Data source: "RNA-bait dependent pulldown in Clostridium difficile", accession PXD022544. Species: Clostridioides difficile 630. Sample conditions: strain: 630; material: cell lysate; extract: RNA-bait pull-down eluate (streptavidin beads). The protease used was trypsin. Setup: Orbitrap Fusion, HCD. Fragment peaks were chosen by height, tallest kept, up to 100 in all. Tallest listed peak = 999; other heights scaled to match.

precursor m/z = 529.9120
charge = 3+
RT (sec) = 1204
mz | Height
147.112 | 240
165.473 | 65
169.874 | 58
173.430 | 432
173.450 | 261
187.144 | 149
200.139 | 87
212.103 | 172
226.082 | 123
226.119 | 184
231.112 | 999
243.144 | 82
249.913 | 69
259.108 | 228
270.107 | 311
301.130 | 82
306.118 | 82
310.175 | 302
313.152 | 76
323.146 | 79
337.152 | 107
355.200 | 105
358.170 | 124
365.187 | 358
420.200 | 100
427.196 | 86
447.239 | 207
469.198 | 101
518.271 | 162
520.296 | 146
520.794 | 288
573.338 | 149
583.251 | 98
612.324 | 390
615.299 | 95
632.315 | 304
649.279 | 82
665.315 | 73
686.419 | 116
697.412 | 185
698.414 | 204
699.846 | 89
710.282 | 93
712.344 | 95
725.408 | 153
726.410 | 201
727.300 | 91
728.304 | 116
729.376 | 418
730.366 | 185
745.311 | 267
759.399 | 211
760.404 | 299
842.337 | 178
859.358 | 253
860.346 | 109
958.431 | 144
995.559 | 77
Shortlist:
1. [-17.0265]-QFENKDNPNAHYK: very strong
Molecular formula: C70H98N20O23
Precursor mass error: +1.8 ppm
Explained intensity: 43%
Taxon: Clostridioides difficile
Observed mass: 1586.714 Da
Residues the ladder does not order: Q1-F2, E3-K5
Peak assignments:
m/z 147.112: y1
m/z 212.103: int(NP)
m/z 231.112: a2
m/z 243.144: int(NK)
m/z 259.108: b2
m/z 301.130: int(HY)
m/z 310.175: y2
m/z 323.146: int(NAH)
m/z 358.170: int(NKD)
m/z 365.187: y6 2+
m/z 420.200: int(PNAH)
m/z 447.239: y3
m/z 518.271: y4
m/z 632.315: y5
m/z 665.315: y11 2+
m/z 712.344: y6-NH3
m/z 727.300: b6-H2O
m/z 745.311: b6
m/z 842.337: b7-NH3
m/z 859.358: b7
m/z 958.431: y8